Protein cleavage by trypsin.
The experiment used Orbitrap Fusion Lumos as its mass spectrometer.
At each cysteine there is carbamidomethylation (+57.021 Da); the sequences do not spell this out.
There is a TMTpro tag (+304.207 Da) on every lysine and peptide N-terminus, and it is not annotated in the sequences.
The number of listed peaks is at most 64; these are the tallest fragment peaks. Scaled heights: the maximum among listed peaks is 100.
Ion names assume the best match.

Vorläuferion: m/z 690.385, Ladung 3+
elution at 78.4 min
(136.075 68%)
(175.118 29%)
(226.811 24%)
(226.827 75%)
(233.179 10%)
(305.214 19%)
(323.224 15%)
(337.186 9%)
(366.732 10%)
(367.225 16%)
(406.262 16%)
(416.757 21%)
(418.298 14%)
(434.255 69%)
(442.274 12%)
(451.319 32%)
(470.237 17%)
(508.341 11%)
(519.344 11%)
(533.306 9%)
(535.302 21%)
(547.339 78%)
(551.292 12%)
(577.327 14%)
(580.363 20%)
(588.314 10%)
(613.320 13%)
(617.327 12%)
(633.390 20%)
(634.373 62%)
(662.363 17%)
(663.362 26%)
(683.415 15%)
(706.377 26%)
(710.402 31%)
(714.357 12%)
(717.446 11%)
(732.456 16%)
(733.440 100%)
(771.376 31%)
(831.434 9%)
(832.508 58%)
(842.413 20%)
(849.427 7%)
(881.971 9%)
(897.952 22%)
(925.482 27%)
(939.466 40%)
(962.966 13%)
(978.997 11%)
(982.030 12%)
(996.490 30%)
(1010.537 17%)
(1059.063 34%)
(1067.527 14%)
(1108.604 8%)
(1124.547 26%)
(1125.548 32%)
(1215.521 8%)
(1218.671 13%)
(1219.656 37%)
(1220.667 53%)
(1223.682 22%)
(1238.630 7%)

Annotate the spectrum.
175.118 y1+, 551.292 y5+, 714.357 y6+, 771.376 y7+, 842.413 y8+, 939.466 y9+, 470.237 y9++, 996.490 y10+, 1067.527 y11+, 1124.547 y12+, 406.262 b1+, 535.302 b2+, 634.373 b3+, 733.440 b4+, 832.508 b5+, 136.075 immonium Y, 305.214 tag ion, 1125.548 y12+ M+1

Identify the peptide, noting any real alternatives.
{"TQ(+0.98)VVVLGAGPAGYSAAFR": 0.99}

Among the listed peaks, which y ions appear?
y1, y5, y6, y7, y8, y9, y10, y11 and y12.